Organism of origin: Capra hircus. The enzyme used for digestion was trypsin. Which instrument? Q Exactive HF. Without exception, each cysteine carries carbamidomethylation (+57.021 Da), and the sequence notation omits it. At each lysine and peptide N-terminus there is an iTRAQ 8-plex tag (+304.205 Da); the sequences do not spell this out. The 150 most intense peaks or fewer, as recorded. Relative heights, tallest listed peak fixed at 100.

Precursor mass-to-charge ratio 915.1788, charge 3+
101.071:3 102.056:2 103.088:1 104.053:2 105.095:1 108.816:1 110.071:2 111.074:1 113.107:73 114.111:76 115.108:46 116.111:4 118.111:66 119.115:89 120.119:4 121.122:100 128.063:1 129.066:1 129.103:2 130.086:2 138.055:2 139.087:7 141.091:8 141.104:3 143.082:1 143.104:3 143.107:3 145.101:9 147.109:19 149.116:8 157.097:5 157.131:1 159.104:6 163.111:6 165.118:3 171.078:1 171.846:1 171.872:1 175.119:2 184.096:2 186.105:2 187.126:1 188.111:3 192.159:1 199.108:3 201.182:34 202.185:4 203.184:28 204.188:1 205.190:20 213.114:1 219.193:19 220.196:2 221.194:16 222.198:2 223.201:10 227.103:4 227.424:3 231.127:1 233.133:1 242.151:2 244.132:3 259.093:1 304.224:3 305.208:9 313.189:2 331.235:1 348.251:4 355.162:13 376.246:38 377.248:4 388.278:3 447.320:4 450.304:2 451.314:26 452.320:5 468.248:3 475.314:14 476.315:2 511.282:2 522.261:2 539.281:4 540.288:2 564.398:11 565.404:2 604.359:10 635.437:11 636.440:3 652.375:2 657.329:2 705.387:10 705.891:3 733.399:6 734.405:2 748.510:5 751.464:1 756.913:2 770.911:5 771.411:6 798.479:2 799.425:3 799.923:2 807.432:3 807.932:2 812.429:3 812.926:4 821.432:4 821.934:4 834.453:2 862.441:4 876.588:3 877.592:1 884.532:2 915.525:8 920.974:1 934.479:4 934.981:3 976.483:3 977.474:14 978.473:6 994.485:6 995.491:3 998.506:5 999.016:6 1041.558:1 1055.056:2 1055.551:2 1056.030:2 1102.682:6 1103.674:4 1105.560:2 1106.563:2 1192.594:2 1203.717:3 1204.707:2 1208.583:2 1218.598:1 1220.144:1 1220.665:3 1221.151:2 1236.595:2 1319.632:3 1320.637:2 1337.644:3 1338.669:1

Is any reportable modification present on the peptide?
No, nothing to report.

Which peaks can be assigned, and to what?
reporter ion 121.122
reporter ion 119.115
reporter ion 114.111
reporter ion 113.107
reporter ion 118.111
reporter ion 115.108
b1 376.246
y1 451.314
b6 977.474
b2 475.314
internal PEQ 355.162
y3 635.437
y2 564.398
b3 604.359
b7^2 705.387
b4 733.399
y7 1102.682
b6+i 978.473
b12^2+i 999.016
b8^2+i 771.411
y4 748.510
b12^2 998.506
b8^2 770.911
y1+i 452.320
a1 348.251
b9^2 821.432
b9^2+i 821.934
reporter ion 120.119
internal PEQLA 539.281
b11^2 934.479
b5 862.441
b1+i 377.248
a2 447.320
b9-H2O^2+i 812.926
reporter ion 116.111
b9-H2O^2 812.429
y3+i 636.440
b7^2+i 705.891
Q immonium 101.071
y5 876.588
y8 1203.717
b11^2+i 934.981
y2+i 565.404
b4+i 734.405
M immonium 104.053
b13^2 1055.056
b13^2+i 1055.551
b2+i 476.315
E immonium 102.056
internal PEQLA+i 540.288
y5+i 877.592

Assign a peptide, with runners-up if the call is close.
- AVEEEDKMTPEQLAIK (near certain)

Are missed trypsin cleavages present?
1, on the C-terminal side of K7.

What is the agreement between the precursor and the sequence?
Error in ppm: -3.5 (calculated m/z 915.1820).

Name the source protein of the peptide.
26S proteasome non-ATPase regulatory subunit 14 (PSMD14, A0A452G6T9), residues 258 to 273.